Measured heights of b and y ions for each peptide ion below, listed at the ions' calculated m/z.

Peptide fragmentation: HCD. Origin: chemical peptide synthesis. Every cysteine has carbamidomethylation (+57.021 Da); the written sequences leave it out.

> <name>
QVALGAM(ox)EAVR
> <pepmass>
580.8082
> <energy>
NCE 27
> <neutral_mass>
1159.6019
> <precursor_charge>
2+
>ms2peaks
175.119[6%] (y1)
228.134[24%] (b2)
274.187[3%] (y2)
299.171[18%] (b3)
345.224[3%] (y3)
412.255[4%] (b4)
431.726[20%] (y8(2+))
467.245[7%] (y9(2+))
469.277[3%] (b5)
474.267[3%] (y4)
540.314[11%] (b6)
621.302[13%] (y5)
692.340[14%] (y6)
749.361[100%] (y7)
862.445[30%] (y8)
933.482[75%] (y9)

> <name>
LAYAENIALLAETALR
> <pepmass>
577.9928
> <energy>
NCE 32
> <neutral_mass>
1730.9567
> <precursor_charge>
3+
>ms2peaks
175.119[21%] (y1)
185.128[32%] (b2)
288.203[12%] (y2)
359.240[15%] (y3)
460.288[35%] (y4)
548.271[7%] (b5)
589.330[65%] (y5)
660.367[100%] (y6)
662.314[38%] (b6)
773.452[67%] (y7)
775.398[30%] (b7)
846.436[27%] (b8)
886.536[50%] (y8)
957.573[27%] (y9)
959.520[15%] (b9)
1070.657[6%] (y10)
1072.604[8%] (b10)

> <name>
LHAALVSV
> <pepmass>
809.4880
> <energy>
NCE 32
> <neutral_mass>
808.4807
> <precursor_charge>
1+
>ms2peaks
205.118[2%] (y2)
251.150[82%] (b2)
322.187[90%] (b3)
393.224[100%] (b4)
488.308[2%] (y5)
506.309[91%] (b5)
605.377[53%] (b6)
692.409[9%] (b7)
696.404[5%] (y7)

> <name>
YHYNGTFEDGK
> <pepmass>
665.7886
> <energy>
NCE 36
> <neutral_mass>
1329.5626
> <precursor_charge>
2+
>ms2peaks
147.113[8%] (y1)
204.134[34%] (y2)
301.130[100%] (b2)
319.161[19%] (y3)
448.204[10%] (y4)
464.193[17%] (b3)
578.236[1%] (b4)
584.257[11%] (y10(2+))
595.272[11%] (y5)
696.320[4%] (y6)
736.305[2%] (b6)
753.341[11%] (y7)
867.384[12%] (y8)
1012.416[3%] (b8)
1030.448[17%] (y9)

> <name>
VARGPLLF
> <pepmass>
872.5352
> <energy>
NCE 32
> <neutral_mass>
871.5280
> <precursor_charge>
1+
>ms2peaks
327.214[100%] (b3)
384.235[34%] (b4)
489.307[22%] (y4)
594.372[16%] (b6)
702.430[15%] (y6)
707.456[76%] (b7)

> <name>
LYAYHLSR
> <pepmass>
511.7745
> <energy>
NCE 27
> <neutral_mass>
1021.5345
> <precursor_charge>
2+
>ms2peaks
175.119[4%] (y1)
256.651[9%] (y4(2+))
262.151[8%] (y2)
277.155[38%] (b2)
338.182[12%] (y5(2+))
348.192[20%] (b3)
373.701[44%] (y6(2+))
375.235[14%] (y3)
455.233[51%] (y7(2+))
648.314[4%] (b5)
675.357[36%] (y5)
746.394[100%] (y6)
909.458[20%] (y7)

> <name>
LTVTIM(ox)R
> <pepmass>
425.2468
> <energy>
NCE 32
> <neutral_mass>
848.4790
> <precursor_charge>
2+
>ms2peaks
175.119[18%] (y1)
215.139[49%] (b2)
318.181[2%] (y5(2+))
322.154[9%] (y2)
435.238[26%] (y3)
536.286[100%] (y4)
635.354[84%] (y5)
736.402[39%] (y6)